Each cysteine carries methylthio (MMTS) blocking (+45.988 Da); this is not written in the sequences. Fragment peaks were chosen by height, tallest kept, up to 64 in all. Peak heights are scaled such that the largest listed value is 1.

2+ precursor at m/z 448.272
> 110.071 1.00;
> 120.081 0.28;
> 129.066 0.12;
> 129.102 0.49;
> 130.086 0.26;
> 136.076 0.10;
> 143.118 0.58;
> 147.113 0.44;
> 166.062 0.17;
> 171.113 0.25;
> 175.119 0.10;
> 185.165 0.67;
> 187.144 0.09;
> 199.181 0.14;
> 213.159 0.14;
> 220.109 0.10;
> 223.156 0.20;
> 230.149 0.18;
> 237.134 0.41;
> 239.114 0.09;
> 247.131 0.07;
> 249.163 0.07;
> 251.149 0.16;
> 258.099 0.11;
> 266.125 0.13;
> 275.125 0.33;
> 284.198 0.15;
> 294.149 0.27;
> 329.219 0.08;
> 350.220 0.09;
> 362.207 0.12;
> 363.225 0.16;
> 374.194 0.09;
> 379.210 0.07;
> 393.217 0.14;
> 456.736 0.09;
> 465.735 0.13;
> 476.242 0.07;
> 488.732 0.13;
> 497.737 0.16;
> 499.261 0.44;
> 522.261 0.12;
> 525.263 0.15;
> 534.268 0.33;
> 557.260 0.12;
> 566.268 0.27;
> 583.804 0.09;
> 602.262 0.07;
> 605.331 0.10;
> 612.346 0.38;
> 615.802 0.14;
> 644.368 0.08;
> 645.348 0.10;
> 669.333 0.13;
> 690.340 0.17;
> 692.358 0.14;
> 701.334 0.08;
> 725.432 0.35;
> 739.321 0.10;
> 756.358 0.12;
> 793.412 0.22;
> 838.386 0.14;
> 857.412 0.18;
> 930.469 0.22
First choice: GLLIHQSK - 98%
Modifications: none | Formula: C40H70N12O11 | Theoretical neutral mass: 894.5287 Da | Backbone bonds with an ion: 5 of 7 | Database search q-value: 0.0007 | From protein: phosphatidate phosphatase (Lpin1, A6HAS6) | Protein positions: 411-418 | Neutral mass: 894.529 Da | Order not fixed by the main ion series: G1-L2, Q6-S7
Explained peaks: 110.071 -> immonium H; 129.102 -> y1-H2O; 130.086 -> y1-NH3; 143.118 -> a2; 147.113 -> y1; 171.113 -> b2; 284.198 -> b3; 362.207 -> y3; 363.225 -> y6^2; 379.210 -> int. IHQ; 499.261 -> y4; 612.346 -> y5; 725.432 -> y6

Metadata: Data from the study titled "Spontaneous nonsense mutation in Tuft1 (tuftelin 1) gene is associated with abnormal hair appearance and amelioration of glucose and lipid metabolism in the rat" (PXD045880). Sample organism: Rattus norvegicus. Sample details: strain: BXH6 recombinant inbred; material: liver; genotype: Tuft1 nonsense mutant. Proteins were cut into peptides with trypsin. Peptides were fragmented with HCD and the spectra were recorded on Orbitrap Exploris 480.